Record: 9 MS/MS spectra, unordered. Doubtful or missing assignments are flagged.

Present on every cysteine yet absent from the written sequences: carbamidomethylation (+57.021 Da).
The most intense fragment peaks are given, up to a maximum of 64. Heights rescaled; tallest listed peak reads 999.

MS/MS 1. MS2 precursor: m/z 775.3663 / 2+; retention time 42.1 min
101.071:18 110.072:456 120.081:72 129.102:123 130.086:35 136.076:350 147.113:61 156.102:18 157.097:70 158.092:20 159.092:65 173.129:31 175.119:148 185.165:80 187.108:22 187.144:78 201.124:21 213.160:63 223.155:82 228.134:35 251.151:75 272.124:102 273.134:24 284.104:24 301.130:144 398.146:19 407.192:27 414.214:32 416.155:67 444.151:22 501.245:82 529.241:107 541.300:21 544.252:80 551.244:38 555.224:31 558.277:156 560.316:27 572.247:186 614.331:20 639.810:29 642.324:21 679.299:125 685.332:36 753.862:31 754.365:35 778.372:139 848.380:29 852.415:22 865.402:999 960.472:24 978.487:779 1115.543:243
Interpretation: (+43.01)-LDYHISVQNMMR (prob. 85%)
Modified residues: carbamylation on the N-terminus; Molecular formula: C65H104N20O20S2; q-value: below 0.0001; Observed mass: 1548.718 Da; Order not fixed by the main ion series: N9-M11
Assigned peaks: 101.071: Q immonium, 110.072: H immonium, 129.102: a1, 136.076: Y immonium, 157.097: b1, 158.092: y1-NH3, 173.129: internal IS-CO, 175.119: y1, 187.108: internal SV, 201.124: internal IS, 223.155: internal HI-CO, 228.134: internal VQ, 251.151: internal HI, 272.124: b2, 273.134: internal YH-CO, 301.130: internal YH, 407.192: a3, 414.214: internal YHI, 416.155: internal DYH, 501.245: internal YHIS, 529.241: internal DYHI, 544.252: a4, 551.244: y4, 558.277: y9++, 572.247: b4, 639.810: y10++, 679.299: y5, 685.332: b5, 778.372: y6, 848.380: y7-NH3, 865.402: y7, 960.472: y8-H2O, 978.487: y8, 1115.543: y9

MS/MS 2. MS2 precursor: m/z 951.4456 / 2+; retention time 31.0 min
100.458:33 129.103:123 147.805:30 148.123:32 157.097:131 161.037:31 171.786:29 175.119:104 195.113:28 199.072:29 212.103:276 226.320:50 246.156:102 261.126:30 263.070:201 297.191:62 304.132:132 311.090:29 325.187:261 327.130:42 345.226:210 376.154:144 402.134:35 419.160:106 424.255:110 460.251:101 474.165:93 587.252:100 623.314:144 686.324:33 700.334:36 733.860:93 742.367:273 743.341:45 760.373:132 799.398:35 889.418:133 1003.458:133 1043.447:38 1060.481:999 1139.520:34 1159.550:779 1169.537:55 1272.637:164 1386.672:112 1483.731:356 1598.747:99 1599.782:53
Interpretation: (+43.01)-IM(+15.99)DPNIVGNEHYDVAR (prob. 85%)
Modified residues: carbamylation on the N-terminus and oxidation on M2; Molecular formula: C80H124N24O28S; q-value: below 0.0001; Observed mass: 1900.877 Da; Order not fixed by the main ion series: none
Assigned peaks: 129.103: a1, 157.097: b1, 175.119: y1, 212.103: internal PN, 246.156: y2, 263.070: internal M(+15.99)D, 304.132: b2, 325.187: internal PNI, 327.130: internal DPN, 345.226: y3, 419.160: b3, 424.255: internal PNIV, 460.251: y4, 474.165: internal M(+15.99)DPN, 623.314: y5, 733.860: y13-NH3++, 742.367: y13++, 743.341: b6, 760.373: y6, 889.418: y7, 1003.458: y8, 1043.447: y9-NH3, 1060.481: y9, 1159.550: y10, 1272.637: y11, 1386.672: y12, 1483.731: y13, 1598.747: y14

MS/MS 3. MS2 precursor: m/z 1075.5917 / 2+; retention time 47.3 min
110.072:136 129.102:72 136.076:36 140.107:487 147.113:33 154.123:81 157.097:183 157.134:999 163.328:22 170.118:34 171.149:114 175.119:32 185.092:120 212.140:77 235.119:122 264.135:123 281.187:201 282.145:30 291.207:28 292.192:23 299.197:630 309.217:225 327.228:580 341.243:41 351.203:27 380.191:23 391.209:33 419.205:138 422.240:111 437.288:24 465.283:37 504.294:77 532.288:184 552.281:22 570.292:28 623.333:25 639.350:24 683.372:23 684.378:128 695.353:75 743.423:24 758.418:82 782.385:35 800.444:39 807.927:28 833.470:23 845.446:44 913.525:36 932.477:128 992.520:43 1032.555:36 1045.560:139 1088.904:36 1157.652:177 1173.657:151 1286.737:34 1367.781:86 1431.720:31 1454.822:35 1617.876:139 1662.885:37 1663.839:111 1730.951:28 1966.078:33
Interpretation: SPPHIYSPIPFLGHAIAFGK picked at isotope +1 (prob. 90%)
Modified residues: none; Molecular formula: C105H153N25O24; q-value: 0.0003; Observed mass: 2149.169 Da (M+1 peak); Order not fixed by the main ion series: S1-P2, P8-I9, P10-F11, H14-A15, F18-G19
Assigned peaks: 110.072: H immonium, 129.102: y1-H2O, 136.076: Y immonium, 147.113: y1, 157.097: a2, 185.092: b2, 264.135: b3-H2O, 282.145: b3, 351.203: y3, 391.209: a4, 419.205: b4, 422.240: y4, 504.294: a5, 532.288: b5, 623.333: internal PFLGHA, 695.353: b6, 743.423: y7, 782.385: b7, 800.444: y8, 807.927: b15++, 913.525: y9, 992.520: b9, 1157.652: y11, 1367.781: y13, 1454.822: y14, 1617.876: y15, 1730.951: y16

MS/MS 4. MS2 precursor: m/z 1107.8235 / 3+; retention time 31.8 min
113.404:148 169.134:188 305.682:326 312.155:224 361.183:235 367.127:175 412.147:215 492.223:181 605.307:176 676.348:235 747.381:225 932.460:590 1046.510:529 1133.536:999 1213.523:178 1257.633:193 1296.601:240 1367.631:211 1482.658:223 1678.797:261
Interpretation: EEGNPVASM(+15.99)GHSEAETPVDAYSNGQAALMGER picked at isotope +1 (prob. 90%)
Modified residues: oxidation on M9; Molecular formula: C135H210N40O54S2; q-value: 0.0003; Observed mass: 3320.449 Da (M+1 peak); Order not fixed by the main ion series: E1-T16, P17-V18, G24-Q25, G30-R32
Assigned peaks: 312.155: internal PVD, 361.183: y3, 412.147: b4-H2O, 492.223: y4, 605.307: y5, 676.348: y6, 747.381: y7, 932.460: y9, 1046.510: y10, 1133.536: y11, 1296.601: y12, 1367.631: y13, 1482.658: y14, 1678.797: y16

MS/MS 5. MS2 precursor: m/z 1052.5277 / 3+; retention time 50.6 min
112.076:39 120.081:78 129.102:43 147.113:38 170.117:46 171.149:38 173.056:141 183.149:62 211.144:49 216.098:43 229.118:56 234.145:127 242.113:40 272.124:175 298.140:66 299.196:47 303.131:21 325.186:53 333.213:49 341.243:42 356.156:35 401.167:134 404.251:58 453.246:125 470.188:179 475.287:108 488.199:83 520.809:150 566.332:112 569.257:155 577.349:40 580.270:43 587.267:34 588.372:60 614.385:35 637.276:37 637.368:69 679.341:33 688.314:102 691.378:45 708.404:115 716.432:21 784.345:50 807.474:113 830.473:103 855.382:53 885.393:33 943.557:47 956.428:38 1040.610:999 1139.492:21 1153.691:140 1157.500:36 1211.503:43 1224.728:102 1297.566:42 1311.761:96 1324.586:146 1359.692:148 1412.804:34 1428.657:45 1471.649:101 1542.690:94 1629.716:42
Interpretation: (+43.01)-EVESVTPEHCIFASNTSALPINQIAAVSK (prob. 90%)
Modified residues: carbamylation on the N-terminus; Molecular formula: C136H219N37O47S; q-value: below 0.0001; Observed mass: 3154.561 Da; Order not fixed by the main ion series: P7-C10
Assigned peaks: 120.081: F immonium, 129.102: y1-H2O, 147.113: y1, 173.056: b1, 183.149: internal LP-CO, 211.144: internal LP, 216.098: internal NT, 229.118: internal VE, 234.145: y2, 272.124: b2, 303.131: internal SNT, 325.186: internal PIN, 333.213: y3, 401.167: b3, 404.251: y4, 453.246: internal PINQ, 470.188: b4-H2O, 475.287: y5, 488.199: b4, 520.809: y10++, 566.332: internal PINQI, 569.257: b5-H2O, 577.349: y11++, 587.267: b5, 588.372: y6, 637.276: internal PEHCI, 637.368: internal PINQIA, 688.314: b6, 716.432: y7, 784.345: internal PEHCIF, 830.473: y8, 943.557: y9, 1040.610: y10, 1153.691: y11, 1211.503: b10, 1224.728: y12, 1311.761: y13, 1324.586: b11, 1412.804: y14, 1471.649: b12, 1542.690: b13, 1629.716: b14

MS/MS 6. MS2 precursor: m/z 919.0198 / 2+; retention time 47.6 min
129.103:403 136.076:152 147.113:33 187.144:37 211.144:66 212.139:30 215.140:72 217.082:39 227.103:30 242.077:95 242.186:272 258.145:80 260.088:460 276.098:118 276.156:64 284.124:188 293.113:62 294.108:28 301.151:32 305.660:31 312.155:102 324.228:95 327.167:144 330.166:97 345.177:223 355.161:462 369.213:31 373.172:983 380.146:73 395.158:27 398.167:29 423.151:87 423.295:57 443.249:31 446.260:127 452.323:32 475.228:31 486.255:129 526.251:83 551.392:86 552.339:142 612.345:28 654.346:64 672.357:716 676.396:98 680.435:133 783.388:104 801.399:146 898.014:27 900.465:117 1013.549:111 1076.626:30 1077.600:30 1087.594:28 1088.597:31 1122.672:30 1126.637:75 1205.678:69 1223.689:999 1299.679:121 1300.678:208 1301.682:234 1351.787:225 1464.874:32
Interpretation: (+43.01)-DTIIKPLLVEPEGLEK (prob. 85%)
Modified residues: carbamylation on the N-terminus; Molecular formula: C83H141N19O27; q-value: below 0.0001; Observed mass: 1836.025 Da; Order not fixed by the main ion series: D1-T2, P11-E12, G13-L14
Assigned peaks: 129.103: y1-H2O, 147.113: y1, 187.144: internal TI-CO, 211.144: internal PL, 215.140: internal TI, 227.103: internal EP, 242.077: b2-H2O, 242.186: internal IK, 258.145: y2-H2O, 260.088: b2, 276.156: y2, 284.124: internal PEG, 324.228: internal PLL, 345.177: a3, 355.161: b3-H2O, 373.172: b3, 423.295: internal PLLV, 446.260: y4, 452.323: internal IIKP, 486.255: b4, 526.251: internal PEGLE, 552.339: internal PLLVE, 612.345: y11++, 654.346: y6-H2O, 672.357: y6, 676.396: y12++, 783.388: y7-H2O, 801.399: y7, 900.465: y8, 1013.549: y9, 1126.637: y10, 1205.678: y11-H2O, 1223.689: y11, 1351.787: y12, 1464.874: y13

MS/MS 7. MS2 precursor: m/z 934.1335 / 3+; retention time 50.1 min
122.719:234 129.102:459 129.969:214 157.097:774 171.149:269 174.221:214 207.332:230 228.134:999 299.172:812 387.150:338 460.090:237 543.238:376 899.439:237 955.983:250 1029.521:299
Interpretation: (+43.01)-LAAEDVTFIGPDTHAIQAMGDKIESK (prob. 40%)
Observed mass: 2799.379 Da
Assigned peaks: 129.102: a1, 157.097: b1, 228.134: b2, 299.172: b3, 387.150: internal AAED, 543.238: b5, 899.439: y17++, 955.983: y18++, 1029.521: y19++

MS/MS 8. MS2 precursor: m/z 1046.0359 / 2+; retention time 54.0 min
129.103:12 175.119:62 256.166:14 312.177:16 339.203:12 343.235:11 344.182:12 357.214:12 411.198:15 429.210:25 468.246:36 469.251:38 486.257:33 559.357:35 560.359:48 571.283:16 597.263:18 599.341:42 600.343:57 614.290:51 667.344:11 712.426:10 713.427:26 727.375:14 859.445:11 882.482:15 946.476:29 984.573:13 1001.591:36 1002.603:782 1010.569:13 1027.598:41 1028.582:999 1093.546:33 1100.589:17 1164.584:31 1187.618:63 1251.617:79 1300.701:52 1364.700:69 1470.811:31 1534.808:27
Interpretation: (+43.01)-LGNTQGIISAFSTIM(+15.99)SVHR (prob. 85%)
Modified residues: carbamylation on the N-terminus and oxidation on M15; Molecular formula: C89H147N27O29S; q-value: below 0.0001; Observed mass: 2090.057 Da; Order not fixed by the main ion series: L1-T4, T13-V17
Assigned peaks: 129.103: a1, 175.119: y1, 312.177: y2, 411.198: b4-H2O, 429.210: b4, 597.263: b6-NH3, 614.290: b6, 727.375: b7, 859.445: y7, 882.482: y8-CH4SO, 946.476: y8, 1093.546: y9, 1100.589: y10-CH4SO, 1164.584: y10, 1187.618: y11-CH4SO, 1251.617: y11, 1300.701: y12-CH4SO, 1364.700: y12, 1470.811: y14-CH4SO, 1534.808: y14

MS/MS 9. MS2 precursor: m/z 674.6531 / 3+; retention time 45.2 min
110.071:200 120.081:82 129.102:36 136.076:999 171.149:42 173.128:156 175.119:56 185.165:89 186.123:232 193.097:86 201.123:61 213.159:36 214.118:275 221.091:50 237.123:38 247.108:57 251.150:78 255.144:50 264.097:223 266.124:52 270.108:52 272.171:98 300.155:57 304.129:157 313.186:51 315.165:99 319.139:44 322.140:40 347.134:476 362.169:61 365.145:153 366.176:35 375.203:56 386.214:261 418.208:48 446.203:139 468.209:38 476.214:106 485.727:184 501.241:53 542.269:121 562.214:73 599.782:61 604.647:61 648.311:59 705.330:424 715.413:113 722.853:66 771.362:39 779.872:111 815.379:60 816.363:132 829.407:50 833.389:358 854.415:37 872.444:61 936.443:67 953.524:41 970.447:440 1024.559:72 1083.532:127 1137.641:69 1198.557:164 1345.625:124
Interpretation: (+43.01)-GYTVNVFDIHQGFDNPR (prob. 85%)
Modified residues: carbamylation on the N-terminus; Molecular formula: C90H128N26O28; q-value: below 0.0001; Observed mass: 2020.937 Da; Order not fixed by the main ion series: G1-Y2
Assigned peaks: 110.071: H immonium, 120.081: F immonium, 136.076: Y immonium, 173.128: internal TV-CO, 175.119: y1, 186.123: internal VN-CO, 201.123: internal TV, 214.118: internal VN, 251.150: internal IH, 255.144: y2-NH3, 264.097: b2, 266.124: internal HQ, 272.171: y2, 313.186: internal VNV, 315.165: internal TVN, 347.134: b3-H2O, 362.169: internal VFD, 365.145: b3, 366.176: internal DIH, 386.214: y3, 446.203: b4-H2O, 476.214: internal NVFD, 485.727: y8++, 501.241: y4, 542.269: y9++, 599.782: y10++, 648.311: y5, 705.330: y6, 722.853: y12++, 771.362: y13-NH3++, 779.872: y13++, 815.379: y7-H2O, 816.363: y7-NH3, 829.407: y14++, 833.389: y7, 970.447: y8, 1083.532: y9, 1198.557: y10, 1345.625: y11

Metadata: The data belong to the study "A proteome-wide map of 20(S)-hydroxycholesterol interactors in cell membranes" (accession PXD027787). Source organism: Mus musculus. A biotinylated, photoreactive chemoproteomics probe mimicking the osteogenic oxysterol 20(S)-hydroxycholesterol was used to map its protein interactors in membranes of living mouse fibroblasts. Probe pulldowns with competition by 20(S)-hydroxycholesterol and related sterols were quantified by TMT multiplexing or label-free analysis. Sample conditions: strain: NIH3T3; material: cell lysate; extract: biotinylated 20(S)-hydroxycholesterol probe pulldown. The peptides come from proteins digested with trypsin. The fragmentation method was HCD.